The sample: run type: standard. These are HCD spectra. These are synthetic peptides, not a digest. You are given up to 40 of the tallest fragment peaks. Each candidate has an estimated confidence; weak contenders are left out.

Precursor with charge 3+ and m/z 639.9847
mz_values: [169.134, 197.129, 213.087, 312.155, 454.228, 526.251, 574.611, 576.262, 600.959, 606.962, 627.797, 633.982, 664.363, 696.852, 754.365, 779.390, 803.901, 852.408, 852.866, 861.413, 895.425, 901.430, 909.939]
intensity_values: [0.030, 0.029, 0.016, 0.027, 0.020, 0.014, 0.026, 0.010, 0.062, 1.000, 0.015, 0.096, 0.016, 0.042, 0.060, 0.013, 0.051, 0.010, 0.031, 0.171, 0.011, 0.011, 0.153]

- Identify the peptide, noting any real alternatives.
  VPDVDIKEDQDTSKNSK, probability 99%

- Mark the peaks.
  a2 169.134
b2 197.129
internal PD 213.087
b3 312.155
y8(2+) 454.228
b5 526.251
y15(3+) 574.611
y10(2+) 576.262
y16(3+) 606.962
b11(2+) 627.797
precursor-18(3+) 633.982
y6 664.363
y12(2+) 696.852
y13(2+) 754.365
y7 779.390
y14(2+) 803.901
y15-18(2+) 852.408
y15(2+) 861.413
y16-17(2+) 901.430
y16(2+) 909.939